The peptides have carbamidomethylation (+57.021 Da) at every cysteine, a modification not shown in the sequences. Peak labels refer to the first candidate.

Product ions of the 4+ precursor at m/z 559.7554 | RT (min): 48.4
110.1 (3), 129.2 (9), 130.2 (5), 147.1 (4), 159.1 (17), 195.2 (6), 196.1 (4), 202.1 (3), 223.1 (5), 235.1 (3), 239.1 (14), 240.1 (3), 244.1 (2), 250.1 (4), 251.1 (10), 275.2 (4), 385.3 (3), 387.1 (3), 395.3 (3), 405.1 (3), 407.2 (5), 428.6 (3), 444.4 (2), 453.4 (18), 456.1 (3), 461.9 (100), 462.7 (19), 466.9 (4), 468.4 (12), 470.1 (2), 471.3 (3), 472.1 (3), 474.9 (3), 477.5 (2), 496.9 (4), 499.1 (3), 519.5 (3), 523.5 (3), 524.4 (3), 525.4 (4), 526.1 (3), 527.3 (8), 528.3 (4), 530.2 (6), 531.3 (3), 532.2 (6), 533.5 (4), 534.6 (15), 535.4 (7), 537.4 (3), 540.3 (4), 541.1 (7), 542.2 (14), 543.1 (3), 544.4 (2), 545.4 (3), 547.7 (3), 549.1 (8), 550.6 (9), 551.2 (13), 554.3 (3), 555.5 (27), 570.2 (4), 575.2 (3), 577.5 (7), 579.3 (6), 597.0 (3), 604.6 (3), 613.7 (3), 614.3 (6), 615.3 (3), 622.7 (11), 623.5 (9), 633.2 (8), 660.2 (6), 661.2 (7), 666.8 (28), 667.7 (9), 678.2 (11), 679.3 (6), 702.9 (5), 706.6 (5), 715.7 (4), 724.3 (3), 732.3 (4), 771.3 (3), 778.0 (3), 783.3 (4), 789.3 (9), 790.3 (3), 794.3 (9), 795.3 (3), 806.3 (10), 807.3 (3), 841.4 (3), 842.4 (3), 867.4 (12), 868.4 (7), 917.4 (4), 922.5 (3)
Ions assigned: y1+ (147.1), y5+ (678.2), y6+ (806.3), y15+++ (633.2), y16+++ (666.8), b2+ (239.1), b5+ (526.1), b11++ (622.7), y6-NH3+ (789.3), y1-H2O+ or y2-H2O++ (129.2), prec-H2O++++ (555.5), imm. H (110.1), imm. W (159.1), y5+ iso1 (679.3), y6-NH3+ iso1 (790.3), y6+ iso1 (807.3)
Peptide: THTGERPFACSWQECNKK
Assignment confidence: 99%
Competing matches: none
Molecular formula: C94H142N30O30S2
Calculated mass: 2234.9950 Da
Bonds covered: 7 of 17
Taxon: Mus musculus
Residues whose order the peaks leave open: T1-H2, G4-E5, R6-S11, E14-K17

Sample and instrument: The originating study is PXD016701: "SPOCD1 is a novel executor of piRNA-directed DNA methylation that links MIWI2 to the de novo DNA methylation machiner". The sample was obtained from Mus musculus. Experimental condition: material: foetal testis; time: embryonic day 16.5; genotype: Spocd1 HA-tagged (Spocd1HA/+); treatment: benzonase; extract: anti-HA immunoprecipitation. The protease here was trypsin. These are HCD spectra acquired on Orbitrap Fusion Lumos. Low-resolution MS/MS; allow 0.5 m/z on fragment masses.